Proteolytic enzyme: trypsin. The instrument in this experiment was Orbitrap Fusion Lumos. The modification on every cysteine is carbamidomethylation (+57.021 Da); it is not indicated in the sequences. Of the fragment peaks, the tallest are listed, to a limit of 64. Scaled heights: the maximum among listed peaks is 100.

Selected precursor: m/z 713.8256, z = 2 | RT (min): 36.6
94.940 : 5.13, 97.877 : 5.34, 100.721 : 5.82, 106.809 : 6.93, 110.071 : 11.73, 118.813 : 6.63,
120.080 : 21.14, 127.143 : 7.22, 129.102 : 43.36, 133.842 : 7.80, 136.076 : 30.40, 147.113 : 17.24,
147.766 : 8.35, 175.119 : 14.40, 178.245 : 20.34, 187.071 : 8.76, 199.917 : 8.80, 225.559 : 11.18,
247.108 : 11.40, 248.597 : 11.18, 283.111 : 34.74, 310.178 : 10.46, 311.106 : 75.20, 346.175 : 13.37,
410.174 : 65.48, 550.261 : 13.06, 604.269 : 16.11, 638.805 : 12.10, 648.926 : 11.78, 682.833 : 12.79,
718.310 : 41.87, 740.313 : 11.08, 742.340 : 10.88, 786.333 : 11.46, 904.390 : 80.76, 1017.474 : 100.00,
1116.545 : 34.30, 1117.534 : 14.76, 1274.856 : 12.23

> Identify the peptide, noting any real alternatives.
- M(+15.99)YVLWNGGEGER, probability 99%

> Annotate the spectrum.
136.076 (immonium Y), 175.119 (y1), 187.071 (internal GE), 247.108 (b2-CH4SO), 283.111 (a2), 311.106 (b2), 346.175 (b3-CH4SO), 410.174 (b3), 550.261 (y10-NH3++), 604.269 (y6), 718.310 (y7), 904.390 (y8), 1017.474 (y9), 1116.545 (y10)

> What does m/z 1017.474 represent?
m/z 1017.474, ion y9, the last 9 residues (LWNGGEGER), charge 1+.

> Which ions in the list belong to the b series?
b2 and b3.